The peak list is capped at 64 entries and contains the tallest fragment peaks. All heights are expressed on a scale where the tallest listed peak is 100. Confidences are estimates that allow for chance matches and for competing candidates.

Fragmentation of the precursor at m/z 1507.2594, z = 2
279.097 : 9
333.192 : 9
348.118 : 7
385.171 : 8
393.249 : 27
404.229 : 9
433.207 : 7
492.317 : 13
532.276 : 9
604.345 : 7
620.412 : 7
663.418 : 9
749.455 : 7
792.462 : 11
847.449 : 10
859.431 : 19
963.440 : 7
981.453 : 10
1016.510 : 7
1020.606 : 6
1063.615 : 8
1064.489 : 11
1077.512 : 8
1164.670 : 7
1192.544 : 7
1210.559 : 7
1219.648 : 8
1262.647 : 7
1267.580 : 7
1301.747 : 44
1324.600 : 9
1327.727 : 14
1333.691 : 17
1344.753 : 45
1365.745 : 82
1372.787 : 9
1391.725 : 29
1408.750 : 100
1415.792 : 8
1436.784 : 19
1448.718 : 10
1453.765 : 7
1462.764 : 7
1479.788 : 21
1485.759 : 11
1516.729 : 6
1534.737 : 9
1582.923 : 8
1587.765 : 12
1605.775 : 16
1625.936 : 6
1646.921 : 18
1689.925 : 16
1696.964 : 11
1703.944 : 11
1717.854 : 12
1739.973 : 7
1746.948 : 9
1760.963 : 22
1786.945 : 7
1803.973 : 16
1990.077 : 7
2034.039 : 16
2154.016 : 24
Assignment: YLSSVSSQETQGGPLAPM[Oxidation]TGTIEK[Carbamyl]VFVK
Chance of being right: 35%
Peak labels:
279.097 : 9 = none
333.192 : 9 = none
348.118 : 7 = none
385.171 : 8 = none
393.249 : 27 = y3
404.229 : 9 = none
433.207 : 7 = b4-H2O
492.317 : 13 = y4
532.276 : 9 = b5-H2O
604.345 : 7 = none
620.412 : 7 = none
663.418 : 9 = y5
749.455 : 7 = none
792.462 : 11 = y6
847.449 : 10 = none
859.431 : 19 = none
963.440 : 7 = b9-H2O
981.453 : 10 = b9
1016.510 : 7 = none
1020.606 : 6 = none
1063.615 : 8 = y9
1064.489 : 11 = b10-H2O
1077.512 : 8 = none
1164.670 : 7 = y10
1192.544 : 7 = b11-H2O
1210.559 : 7 = b11
1219.648 : 8 = none
1262.647 : 7 = none
1267.580 : 7 = b12
1301.747 : 44 = none
1324.600 : 9 = b13
1327.727 : 14 = none
1333.691 : 17 = none
1344.753 : 45 = y12-CH4SO
1365.745 : 82 = none
1372.787 : 9 = none
1391.725 : 29 = y12-NH3
1408.750 : 100 = y12
1415.792 : 8 = y13-CH4SO
1436.784 : 19 = none
1448.718 : 10 = none
1453.765 : 7 = none
1462.764 : 7 = y13-NH3
1479.788 : 21 = y13
1485.759 : 11 = none
1516.729 : 6 = b15-H2O
1534.737 : 9 = b15
1582.923 : 8 = none
1587.765 : 12 = b16-H2O
1605.775 : 16 = b16
1625.936 : 6 = y15-CH4SO
1646.921 : 18 = none
1689.925 : 16 = y15
1696.964 : 11 = none
1703.944 : 11 = none
1717.854 : 12 = none
1739.973 : 7 = y17-CH4SO
1746.948 : 9 = y16
1760.963 : 22 = none
1786.945 : 7 = y17-NH3
1803.973 : 16 = y17
1990.077 : 7 = none
2034.039 : 16 = none
2154.016 : 24 = none

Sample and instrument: Origin (species): Homo sapiens. Sample conditions: strain: SH-SY5Y; material: cells; genotype: stably expressing Tau minigene; treatment: Tau minigene pre-mRNA probe pull-down; extract: RNA antisense purification after UV crosslinking. Proteolytic enzyme: trypsin. Instrument = Q Exactive HF; fragmentation = HCD.